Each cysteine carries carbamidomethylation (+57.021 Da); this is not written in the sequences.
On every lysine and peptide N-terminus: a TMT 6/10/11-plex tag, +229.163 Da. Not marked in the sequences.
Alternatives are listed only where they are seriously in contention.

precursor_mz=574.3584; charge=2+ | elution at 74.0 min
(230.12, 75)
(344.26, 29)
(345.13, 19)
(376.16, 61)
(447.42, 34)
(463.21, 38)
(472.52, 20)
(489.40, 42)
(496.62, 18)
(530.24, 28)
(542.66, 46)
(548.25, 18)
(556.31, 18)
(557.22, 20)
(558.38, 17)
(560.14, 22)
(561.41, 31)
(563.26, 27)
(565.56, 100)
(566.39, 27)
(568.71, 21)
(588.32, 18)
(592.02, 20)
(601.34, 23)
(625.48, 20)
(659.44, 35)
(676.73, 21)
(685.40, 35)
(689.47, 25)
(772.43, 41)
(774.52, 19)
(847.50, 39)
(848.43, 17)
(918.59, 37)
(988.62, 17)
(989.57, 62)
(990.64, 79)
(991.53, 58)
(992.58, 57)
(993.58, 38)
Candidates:
1. ASAAELK	high, 95%
Modified residues: only the fixed ones
Theoretical neutral mass: 1146.7014 Da
Cleavages seen: 5 of 6
Protein: Neuron navigator 1 (NAV1, Q8NEY1)
Order not shown by the fragments: S2-A3
Fragment annotation: y1 at 376.16, y2 at 489.40, b4 at 530.24, precursor-H2O 2+ at 565.56, y3-NH3 at 601.34, b5 at 659.44, y4 at 689.47, b6 at 772.43, y6 at 847.50, y6 isotope at 848.43

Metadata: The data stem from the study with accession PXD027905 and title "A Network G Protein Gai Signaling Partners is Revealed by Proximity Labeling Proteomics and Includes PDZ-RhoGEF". Source organism: Homo sapiens. Peptides were generated by digestion with trypsin. Spectra were acquired by CID fragmentation; the instrument was Orbitrap Fusion. Fragment masses are of low resolution, good to about 0.5 m/z.